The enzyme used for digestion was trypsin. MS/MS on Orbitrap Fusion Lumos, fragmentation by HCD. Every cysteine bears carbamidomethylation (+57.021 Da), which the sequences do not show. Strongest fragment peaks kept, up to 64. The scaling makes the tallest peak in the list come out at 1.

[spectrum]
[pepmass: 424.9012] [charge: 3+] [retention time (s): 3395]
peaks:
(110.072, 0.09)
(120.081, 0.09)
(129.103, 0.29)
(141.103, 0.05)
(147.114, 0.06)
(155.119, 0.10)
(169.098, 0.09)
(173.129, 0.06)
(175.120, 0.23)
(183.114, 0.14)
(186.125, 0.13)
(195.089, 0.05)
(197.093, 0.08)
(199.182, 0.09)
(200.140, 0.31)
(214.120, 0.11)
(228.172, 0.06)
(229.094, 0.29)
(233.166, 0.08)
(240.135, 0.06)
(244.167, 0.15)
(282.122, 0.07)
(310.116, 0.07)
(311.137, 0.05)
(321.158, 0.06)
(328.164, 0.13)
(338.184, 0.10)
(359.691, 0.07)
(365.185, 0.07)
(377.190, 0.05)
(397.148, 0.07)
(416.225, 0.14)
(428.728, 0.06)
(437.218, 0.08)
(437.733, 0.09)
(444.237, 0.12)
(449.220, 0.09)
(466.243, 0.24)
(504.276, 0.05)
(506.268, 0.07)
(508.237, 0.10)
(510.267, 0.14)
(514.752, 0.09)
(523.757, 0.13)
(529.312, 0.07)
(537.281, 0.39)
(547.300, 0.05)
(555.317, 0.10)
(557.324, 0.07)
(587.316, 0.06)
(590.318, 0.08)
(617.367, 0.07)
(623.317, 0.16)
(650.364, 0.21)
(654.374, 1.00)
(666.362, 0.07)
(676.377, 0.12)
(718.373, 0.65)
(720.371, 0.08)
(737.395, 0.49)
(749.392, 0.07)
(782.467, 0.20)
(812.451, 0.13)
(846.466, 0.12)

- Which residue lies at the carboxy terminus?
  It is arginine (R).

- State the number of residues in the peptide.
  A total of 10 residues.

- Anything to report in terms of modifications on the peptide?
  Yes, it has oxidation on M9.

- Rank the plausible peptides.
  VNNVKPIWM[+15.9949]R (confident)

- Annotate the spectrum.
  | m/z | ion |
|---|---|
| 175.12 | y(1) |
| 186.13 | a(2) |
| 197.09 | b(2)-NH3 |
| 214.12 | b(2) |
| 311.14 | b(3)-NH3 |
| 328.16 | b(3) |
| 359.69 | y(5) 2+ |
| 444.24 | y(3)-CH4SO |
| 508.24 | y(3) |
| 555.32 | y(9)-CH4SO 2+ |
| 557.32 | y(4)-CH4SO |
| 587.32 | y(9) 2+ |
| 654.37 | y(5)-CH4SO |
| 718.37 | y(5) |
| 782.47 | y(6)-CH4SO |
| 846.47 | y(6) |